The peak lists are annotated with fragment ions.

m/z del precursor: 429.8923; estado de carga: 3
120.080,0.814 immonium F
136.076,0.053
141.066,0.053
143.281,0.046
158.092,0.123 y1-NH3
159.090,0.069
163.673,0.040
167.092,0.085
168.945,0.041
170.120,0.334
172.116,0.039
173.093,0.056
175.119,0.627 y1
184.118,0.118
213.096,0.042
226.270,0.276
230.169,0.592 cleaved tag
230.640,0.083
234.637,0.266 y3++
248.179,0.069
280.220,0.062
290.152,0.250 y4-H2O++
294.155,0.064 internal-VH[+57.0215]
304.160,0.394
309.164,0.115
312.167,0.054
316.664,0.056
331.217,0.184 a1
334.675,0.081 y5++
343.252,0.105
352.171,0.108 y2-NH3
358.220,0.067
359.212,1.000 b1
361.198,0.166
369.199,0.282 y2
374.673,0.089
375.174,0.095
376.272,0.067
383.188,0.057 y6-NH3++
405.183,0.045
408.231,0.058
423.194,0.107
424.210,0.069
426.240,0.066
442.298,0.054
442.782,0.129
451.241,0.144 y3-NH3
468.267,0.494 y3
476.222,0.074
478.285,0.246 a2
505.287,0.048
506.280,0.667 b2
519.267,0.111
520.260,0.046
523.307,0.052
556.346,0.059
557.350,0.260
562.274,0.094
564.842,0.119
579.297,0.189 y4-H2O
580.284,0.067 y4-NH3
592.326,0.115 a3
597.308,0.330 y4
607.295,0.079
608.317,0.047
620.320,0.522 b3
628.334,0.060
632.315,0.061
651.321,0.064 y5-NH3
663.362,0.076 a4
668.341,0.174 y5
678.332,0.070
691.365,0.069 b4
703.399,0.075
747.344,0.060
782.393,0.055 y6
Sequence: [+229.1629]-EFNAEVH[+57.0215]R, 0.90
Molecular formula: C53[13C]4H87N16[15N]O17
Calculated monoisotopic mass: 1286.6570 Da
Mass error: -1.5 ppm
Bond coverage: 7 of 7
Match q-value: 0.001
Source protein: Large ribosomal subunit protein uL18 (RPL5, P46777)
Location: 189-196
Order not shown by the fragments: none

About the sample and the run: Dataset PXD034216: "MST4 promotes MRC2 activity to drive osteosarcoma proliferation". This one is from Homo sapiens. Experimental condition: strain: SaOS-2; material: osteosarcoma cells; tmt mix: MST4 overexpression and empty vector control, three replicates each. The digestion used trypsin. The peptide ions were fragmented by HCD; the mass spectrometer was Orbitrap Fusion.